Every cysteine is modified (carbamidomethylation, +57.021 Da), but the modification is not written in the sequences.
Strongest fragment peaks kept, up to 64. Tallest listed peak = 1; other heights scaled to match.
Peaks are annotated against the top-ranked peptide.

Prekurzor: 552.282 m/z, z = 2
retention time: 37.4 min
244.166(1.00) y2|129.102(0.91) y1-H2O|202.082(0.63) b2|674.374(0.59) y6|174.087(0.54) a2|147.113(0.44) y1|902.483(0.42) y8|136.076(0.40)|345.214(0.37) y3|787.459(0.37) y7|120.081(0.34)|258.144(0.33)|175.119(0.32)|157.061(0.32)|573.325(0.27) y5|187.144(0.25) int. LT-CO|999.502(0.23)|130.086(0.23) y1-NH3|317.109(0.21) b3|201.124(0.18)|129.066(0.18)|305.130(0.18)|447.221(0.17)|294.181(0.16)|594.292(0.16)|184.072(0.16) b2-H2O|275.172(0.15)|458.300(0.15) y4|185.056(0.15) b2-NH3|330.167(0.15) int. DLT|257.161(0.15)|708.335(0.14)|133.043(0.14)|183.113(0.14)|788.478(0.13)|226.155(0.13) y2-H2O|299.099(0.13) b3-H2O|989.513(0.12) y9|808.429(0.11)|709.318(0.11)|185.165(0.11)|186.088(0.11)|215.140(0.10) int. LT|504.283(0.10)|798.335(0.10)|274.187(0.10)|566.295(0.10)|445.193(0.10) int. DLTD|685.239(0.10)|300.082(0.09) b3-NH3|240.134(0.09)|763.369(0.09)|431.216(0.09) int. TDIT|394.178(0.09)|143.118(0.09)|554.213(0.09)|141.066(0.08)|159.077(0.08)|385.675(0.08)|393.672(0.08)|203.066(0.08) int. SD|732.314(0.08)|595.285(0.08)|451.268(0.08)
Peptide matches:
#1 NSDLTDITPK, probability 99%
Modified residues: none | Formula: C46H78N12O19 | Calculated monoisotopic mass: 1102.5506 Da | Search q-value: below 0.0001 | Protein match: A disintegrin and metalloproteinase with thrombospondin motifs 13 (adamts13, A0A8C4IU10) | Residues: 661-670 | Precursor neutral mass: 1102.549 Da
Likely also present: ANAHCM(ox)LMNFGDQK/3 at m/z 551.57, with b2 186.088, y2 275.172, y4 447.221, b5 554.213, y5 594.292, y6 708.335

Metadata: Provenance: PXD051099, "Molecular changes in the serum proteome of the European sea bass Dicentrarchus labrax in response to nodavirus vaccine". The sample comes from Dicentrarchus labrax. Enzyme used for proteolysis: trypsin. These spectra were measured on Orbitrap Exploris 480.